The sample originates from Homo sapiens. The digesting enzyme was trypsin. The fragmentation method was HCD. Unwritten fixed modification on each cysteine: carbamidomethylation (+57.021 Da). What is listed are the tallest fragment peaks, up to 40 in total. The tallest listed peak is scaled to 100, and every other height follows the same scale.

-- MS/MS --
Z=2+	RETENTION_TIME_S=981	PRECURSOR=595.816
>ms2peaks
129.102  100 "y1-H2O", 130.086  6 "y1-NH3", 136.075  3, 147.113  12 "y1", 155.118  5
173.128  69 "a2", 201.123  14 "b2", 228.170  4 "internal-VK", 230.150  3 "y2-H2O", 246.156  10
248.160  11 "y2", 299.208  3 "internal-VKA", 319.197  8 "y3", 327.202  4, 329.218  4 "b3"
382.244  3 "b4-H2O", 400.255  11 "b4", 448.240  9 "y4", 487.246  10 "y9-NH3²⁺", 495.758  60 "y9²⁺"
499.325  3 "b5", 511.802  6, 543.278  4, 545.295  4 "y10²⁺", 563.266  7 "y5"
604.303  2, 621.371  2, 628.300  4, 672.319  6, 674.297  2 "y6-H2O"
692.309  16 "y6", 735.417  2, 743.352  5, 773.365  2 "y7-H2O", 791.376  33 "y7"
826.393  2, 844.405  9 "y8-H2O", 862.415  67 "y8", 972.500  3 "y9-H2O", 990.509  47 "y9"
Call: TVKAVEDEATK
Posterior probability: 99%
Calculated monoisotopic mass: 1189.6190 Da; Bonds covered: 10 of 10; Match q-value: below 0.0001; Organism: Homo sapiens; Measured neutral mass: 1189.617 Da; Order taken from the database: none